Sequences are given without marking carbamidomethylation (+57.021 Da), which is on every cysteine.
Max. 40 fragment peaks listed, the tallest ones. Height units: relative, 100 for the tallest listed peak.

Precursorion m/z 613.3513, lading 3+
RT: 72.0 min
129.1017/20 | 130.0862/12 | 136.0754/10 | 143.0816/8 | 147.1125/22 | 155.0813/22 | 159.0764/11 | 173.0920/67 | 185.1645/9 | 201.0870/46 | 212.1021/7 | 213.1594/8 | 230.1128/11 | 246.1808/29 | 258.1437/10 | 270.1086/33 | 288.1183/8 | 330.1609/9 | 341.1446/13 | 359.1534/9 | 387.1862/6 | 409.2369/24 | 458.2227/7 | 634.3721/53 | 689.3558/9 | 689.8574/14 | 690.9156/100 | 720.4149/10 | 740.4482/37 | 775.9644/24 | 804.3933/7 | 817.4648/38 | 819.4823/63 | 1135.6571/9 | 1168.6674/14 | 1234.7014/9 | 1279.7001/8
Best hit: AESAVIVANPREEIIVK
ID confidence: 99%
Modifications: none | Elemental formula: C81H140N22O26 | Calculated mass: 1837.0309 Da | Matched intensity: 76% | Cleavages seen: 8 of 16 | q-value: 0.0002 | From protein: Reticulon-4 (RTN4, Q9NQC3) | Position in protein: 310-326 | Organism: Homo sapiens | Neutral mass: 1837.032 Da | Order not shown by the fragments: A1-E2, A8-I15
Assigned peaks: 129.1017 (y1-H2O) | 130.0862 (y1-NH3) | 147.1125 (y1) | 159.0764 (int. SA) | 173.0920 (a2) | 185.1645 (int. VI-CO) | 201.0870 (b2) | 212.1021 (int. NP) | 213.1594 (int. VI) | 246.1808 (y2) | 258.1437 (int. SAV) | 270.1086 (b3-H2O) | 288.1183 (b3) | 341.1446 (b4-H2O) | 359.1534 (b4) | 387.1862 (int. ESAV) | 458.2227 (b5) | 634.3721 (y11^2) | 690.9156 (y12^2) | 740.4482 (y13^2) | 775.9644 (y14^2) | 819.4823 (y15^2) | 1168.6674 (y10)

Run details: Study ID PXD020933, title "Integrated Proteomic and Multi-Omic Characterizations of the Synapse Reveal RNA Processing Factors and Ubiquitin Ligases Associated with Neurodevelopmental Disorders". Organisms in this study: Homo sapiens and Mus musculus. Experimental condition: material: fetal cortex; time: third trimester; extract: postsynaptic density fraction. Cleavage enzyme: trypsin. MS instrument: Q Exactive | fragmentation: HCD.